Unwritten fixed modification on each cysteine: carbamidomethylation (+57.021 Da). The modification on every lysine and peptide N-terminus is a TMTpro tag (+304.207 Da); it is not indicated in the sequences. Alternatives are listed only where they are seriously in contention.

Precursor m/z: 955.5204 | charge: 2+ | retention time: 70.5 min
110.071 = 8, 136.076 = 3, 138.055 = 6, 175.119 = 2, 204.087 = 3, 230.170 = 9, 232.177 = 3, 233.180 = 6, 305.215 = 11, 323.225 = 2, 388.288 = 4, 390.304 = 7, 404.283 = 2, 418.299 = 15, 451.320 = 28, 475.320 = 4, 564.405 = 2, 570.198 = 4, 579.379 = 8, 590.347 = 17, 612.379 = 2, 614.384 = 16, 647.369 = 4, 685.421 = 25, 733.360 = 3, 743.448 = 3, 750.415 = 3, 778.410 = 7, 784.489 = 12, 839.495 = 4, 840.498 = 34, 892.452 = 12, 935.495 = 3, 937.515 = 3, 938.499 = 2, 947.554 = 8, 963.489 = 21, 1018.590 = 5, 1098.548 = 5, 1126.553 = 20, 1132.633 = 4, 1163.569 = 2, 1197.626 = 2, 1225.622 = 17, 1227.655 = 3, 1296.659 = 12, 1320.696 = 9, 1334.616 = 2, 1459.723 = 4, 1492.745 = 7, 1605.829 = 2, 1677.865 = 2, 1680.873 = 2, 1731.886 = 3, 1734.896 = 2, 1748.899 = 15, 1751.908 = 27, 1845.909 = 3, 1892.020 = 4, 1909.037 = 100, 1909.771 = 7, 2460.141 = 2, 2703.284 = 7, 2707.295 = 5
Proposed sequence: IGDGMNAYVAYK (very high, 99%)
Theoretical neutral mass: 1909.0265 Da
Explained intensity: 48%
Bonds covered: 11 of 11
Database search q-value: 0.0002
From protein: Sorting nexin-1 (Snx1, Q99N27)
Position in protein: 155-166
Species: Rattus norvegicus
Neutral mass: 1909.026 Da
Order not shown by the fragments: none
Fragment assignments: 136.08 (immonium Y), 305.22 (intact tag), 390.30 (a(1)+), 418.30 (b(1)+), 451.32 (y(1)+), 475.32 (b(2)+), 590.35 (b(3)+), 614.38 (y(2)+), 647.37 (b(4)+), 685.42 (y(3)+), 750.42 (a(5)+), 778.41 (b(5)+), 784.49 (y(4)+), 892.45 (b(6)+), 935.50 (a(7)+), 947.55 (y(5)+), 963.49 (b(7)+), 1018.59 (y(6)+), 1126.55 (b(8)+), 1132.63 (y(7)+), 1197.63 (a(9)+), 1225.62 (b(9)+), 1296.66 (b(10)+), 1320.70 (y(9)+), 1459.72 (b(11)+), 1492.75 (y(11)+)

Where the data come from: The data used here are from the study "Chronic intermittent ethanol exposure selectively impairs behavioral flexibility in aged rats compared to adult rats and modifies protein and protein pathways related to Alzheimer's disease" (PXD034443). Source organism: Rattus norvegicus. Sample details: material: hippocampus; time: aged (70 weeks old at start); tmt mix: ethanol gavage and water gavage rats; fraction: 9. Protease used: trypsin. Mass spectrometer: Q Exactive HF.